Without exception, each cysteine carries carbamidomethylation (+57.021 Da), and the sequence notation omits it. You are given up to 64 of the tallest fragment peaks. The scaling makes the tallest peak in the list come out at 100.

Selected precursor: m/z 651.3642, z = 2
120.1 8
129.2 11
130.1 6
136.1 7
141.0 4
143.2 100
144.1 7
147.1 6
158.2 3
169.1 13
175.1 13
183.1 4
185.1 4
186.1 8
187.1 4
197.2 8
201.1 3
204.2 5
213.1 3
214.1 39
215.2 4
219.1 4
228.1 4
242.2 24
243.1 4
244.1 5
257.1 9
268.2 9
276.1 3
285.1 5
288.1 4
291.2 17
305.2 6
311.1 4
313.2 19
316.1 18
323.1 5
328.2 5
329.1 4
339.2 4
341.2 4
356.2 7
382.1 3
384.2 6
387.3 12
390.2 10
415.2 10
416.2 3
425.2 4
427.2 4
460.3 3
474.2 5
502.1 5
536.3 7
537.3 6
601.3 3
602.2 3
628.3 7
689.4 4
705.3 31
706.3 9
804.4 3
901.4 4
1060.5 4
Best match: KLAEIFNVDPR (prob. 40%)
Neutral mass: 1300.714 Da
Peak annotations: immonium F 120.1 | y1-NH3 158.2 | y1 175.1 | a2 214.1 | b2 242.2 | a3 285.1 | b3 313.2 | y3 387.3 | b4-NH3 425.2 | y9 1060.5

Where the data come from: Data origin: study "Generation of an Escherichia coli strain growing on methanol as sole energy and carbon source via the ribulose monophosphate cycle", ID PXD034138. The sample originates from Escherichia coli. Sample details: material: cells. Protease used: trypsin. The instrument in this experiment was Orbitrap Fusion Lumos. Fragment masses are of low resolution, good to about 0.5 m/z.